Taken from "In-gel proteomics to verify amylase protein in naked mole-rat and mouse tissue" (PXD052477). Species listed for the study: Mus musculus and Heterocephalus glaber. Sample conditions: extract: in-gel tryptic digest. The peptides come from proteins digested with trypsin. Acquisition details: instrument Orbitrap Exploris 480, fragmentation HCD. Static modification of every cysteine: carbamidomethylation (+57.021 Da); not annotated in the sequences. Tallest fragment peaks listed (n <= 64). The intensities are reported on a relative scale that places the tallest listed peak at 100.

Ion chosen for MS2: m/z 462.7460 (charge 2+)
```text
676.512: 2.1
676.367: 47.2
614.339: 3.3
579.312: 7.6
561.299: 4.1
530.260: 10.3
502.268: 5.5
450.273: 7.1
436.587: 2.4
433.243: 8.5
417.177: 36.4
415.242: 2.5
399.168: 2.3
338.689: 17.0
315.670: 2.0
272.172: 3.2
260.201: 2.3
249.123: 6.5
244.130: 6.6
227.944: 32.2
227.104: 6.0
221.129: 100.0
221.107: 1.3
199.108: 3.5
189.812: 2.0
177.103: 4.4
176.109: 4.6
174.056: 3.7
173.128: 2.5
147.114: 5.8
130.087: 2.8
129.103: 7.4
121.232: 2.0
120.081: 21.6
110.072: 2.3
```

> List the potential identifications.
TFPEW[Trp->Kynurenin]LK
Confidence: fairly confident, 90%

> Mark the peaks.
a2 221.129
y5 676.367
int(PEW[Trp->Kynurenin]) 417.177
F immonium 120.081
y5(2+) 338.689
int(PEW[Trp->Kynurenin]L) 530.260
y3-NH3 433.243
y4 579.312
y1-H2O 129.103
y3 450.273
b2 249.123
int(PE) 227.104
y1 147.114
y4-H2O 561.299
int(PE-CO) 199.108
y1-NH3 130.087
y2 260.201
int(PEW[Trp->Kynurenin]-H2O) 399.168

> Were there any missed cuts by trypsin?
There are none.

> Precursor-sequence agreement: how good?
Calc. m/z 462.7449, error +2.4 ppm.

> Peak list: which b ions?
b2.